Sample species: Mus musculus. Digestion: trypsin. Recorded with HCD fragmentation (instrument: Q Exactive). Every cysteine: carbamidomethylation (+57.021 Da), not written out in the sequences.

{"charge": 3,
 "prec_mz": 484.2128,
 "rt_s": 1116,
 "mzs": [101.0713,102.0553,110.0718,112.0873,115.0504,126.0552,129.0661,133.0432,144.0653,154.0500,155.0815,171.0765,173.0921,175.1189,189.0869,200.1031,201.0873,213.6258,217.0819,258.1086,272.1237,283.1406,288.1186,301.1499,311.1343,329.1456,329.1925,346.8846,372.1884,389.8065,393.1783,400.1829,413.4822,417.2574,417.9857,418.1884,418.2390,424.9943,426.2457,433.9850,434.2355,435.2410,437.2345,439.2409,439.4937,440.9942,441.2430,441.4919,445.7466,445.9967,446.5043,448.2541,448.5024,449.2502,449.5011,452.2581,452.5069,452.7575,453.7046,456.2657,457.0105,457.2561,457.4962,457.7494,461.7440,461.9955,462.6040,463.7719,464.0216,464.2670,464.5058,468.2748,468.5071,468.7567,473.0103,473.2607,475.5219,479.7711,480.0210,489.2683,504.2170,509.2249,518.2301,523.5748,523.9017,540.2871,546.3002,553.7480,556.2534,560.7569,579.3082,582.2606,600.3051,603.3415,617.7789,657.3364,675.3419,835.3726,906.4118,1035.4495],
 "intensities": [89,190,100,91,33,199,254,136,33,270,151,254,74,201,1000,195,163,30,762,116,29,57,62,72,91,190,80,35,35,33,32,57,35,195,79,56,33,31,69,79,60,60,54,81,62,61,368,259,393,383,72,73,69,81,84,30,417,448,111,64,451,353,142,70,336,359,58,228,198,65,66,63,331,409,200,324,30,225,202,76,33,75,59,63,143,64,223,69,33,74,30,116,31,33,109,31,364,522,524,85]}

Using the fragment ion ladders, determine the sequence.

The precursor's neutral mass is 1449.617 Da, given m/z 484.2128 and charge 3+.

y series, reading in from the C-terminus, initial value water plus a proton (19.018):
y1 175.1189: +156.1011 = R
y(n) 417.2574: +242.1385 = tentatively E + L/I, or K + N, order unknown
y(n) 546.3002: +129.0428 = E
y(n) 675.3419: +129.0417 = E
y(n) 835.3726: +160.0307 = C(+57.02)
y(n) 906.4118: +71.0392 = A
y(n) 1035.4495: +129.0377 = E
How far from the last y ion to MH+? 415.17 = a stretch that the mass alone does not identify

b series read N-terminus first; origin at a proton (1.007):
b2 217.0819: +216.0746 = tentatively D + T, or E + S, order unknown
b3 288.1186: +71.0367 = A

b 288.1186 plus y 1035.4495 differs from the neutral mass plus two protons by 128.06 = tentatively Q, or A + G, order unknown

From these steps alone: [gap 216.0746]A[gap 128.06]EACEE[gap 242.1385]R.

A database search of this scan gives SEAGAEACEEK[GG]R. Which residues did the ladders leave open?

- SE: calculated 216.075, observed 216.0746
- GA: calculated 128.059, observed 128.06
- K[GG]: calculated 242.138, observed 242.1385
The peptide's calculated mass is 1449.615 Da.

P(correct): 99%
Matched peaks:
189.0869  a2
217.0819  b2
906.4118  y6
835.3726  y5
675.3419  y4
546.3002  y3
175.1189  y1
200.1031  int. AGA
417.2574  y2
102.0553  imm(E)
329.1456  int. EAGA
133.0432  imm(C(cam))
258.1086  int. EAG
582.2606  y9^2
453.7046  y6^2
617.7789  y10^2
112.0873  imm(R-NH3)
1035.4495  y7
509.2249  y7-H2O^2
553.7480  y8^2
288.1186  b3
518.2301  y7^2
418.1884  y5^2
657.3364  y4-H2O
272.1237  int. AEA